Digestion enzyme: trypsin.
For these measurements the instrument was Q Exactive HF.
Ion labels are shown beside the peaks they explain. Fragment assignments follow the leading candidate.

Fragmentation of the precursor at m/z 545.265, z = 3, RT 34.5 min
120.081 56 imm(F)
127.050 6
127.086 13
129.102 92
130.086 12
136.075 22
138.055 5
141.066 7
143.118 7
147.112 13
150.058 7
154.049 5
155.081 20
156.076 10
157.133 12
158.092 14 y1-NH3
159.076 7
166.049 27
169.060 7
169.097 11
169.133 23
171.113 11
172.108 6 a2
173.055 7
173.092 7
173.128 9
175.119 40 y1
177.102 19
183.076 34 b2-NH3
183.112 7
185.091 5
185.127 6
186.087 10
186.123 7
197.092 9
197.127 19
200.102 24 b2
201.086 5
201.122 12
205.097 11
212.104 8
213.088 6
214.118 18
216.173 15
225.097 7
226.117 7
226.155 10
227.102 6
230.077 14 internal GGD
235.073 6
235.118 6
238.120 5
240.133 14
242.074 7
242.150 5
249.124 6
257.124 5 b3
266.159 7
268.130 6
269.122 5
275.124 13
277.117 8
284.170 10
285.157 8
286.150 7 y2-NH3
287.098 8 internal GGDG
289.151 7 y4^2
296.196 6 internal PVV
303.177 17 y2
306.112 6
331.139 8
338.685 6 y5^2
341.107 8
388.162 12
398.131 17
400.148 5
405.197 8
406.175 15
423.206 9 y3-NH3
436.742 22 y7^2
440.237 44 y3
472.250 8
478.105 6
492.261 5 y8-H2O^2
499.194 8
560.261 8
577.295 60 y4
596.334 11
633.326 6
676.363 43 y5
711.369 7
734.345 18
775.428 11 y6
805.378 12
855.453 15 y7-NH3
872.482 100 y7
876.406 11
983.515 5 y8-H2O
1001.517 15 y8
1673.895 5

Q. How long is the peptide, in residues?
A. 15 residues.

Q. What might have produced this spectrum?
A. AQGGDGFEPVVHHQR
ID confidence: very strong, 99%

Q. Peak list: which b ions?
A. b2 and b3.

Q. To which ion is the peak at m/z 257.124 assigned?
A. At m/z 257.124 the ion is b3, which denotes the first 3 residues (AQG), charge 1+.